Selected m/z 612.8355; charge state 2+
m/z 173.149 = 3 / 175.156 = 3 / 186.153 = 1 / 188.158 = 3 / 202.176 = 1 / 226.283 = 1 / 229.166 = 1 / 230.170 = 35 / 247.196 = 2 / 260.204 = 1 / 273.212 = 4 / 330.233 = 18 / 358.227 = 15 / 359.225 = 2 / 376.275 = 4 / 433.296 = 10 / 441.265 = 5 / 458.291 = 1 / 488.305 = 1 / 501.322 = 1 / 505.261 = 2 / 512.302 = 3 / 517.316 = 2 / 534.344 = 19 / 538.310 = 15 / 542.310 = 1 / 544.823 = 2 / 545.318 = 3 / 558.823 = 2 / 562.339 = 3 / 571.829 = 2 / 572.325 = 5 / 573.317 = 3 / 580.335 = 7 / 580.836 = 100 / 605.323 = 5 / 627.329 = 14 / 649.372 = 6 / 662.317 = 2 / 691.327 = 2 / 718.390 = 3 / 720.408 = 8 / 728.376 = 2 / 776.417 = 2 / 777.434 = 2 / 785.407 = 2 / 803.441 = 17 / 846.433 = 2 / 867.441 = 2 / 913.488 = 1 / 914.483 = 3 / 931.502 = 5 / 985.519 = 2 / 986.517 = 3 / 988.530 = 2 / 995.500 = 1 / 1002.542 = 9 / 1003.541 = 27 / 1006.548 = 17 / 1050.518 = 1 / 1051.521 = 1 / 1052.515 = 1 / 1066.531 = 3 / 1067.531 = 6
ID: [+229.1629]-QM[+15.9949]ADTGK[+229.1629] [0.99]
Modifications: a TMT 6/10/11-plex tag on the N-terminus, oxidation on M2 and a TMT 6/10/11-plex tag on K7
Formula: C45[13C]8H91N11[15N]2O17S
Mass error: -1.7 ppm
Intensity explained: 61%
Bond coverage: 6 of 6
Protein: Heterogeneous nuclear ribonucleoprotein U (HNRNPU, Q00839)
Organism: Homo sapiens
Stretches of unproven order: none
Fragment assignments: y1+ at 376.275, y2+ at 433.296, y3+ at 534.344, y4+ at 649.372, y5+ at 720.408, y6+ at 867.441, b1+ at 358.227, b2+ at 505.261, b4+ at 691.327, y3-NH3+ at 517.316, y6-CH4SO+ at 803.441, b2-CH4SO+ at 441.265, b3-CH4SO+ at 512.302, b4-CH4SO+ at 627.329, b5-CH4SO+ at 728.376, a1+ at 330.233, prec-CH4SO++ at 580.836, whole tag at 230.170

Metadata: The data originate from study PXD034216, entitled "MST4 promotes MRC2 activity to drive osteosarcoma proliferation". The sample was taken from Homo sapiens. Recorded for this sample: strain: SaOS-2; material: osteosarcoma cells; tmt mix: MST4 overexpression and empty vector control, three replicates each. Proteins were digested with trypsin. The instrument in this experiment was Orbitrap Fusion; ions were fragmented by HCD.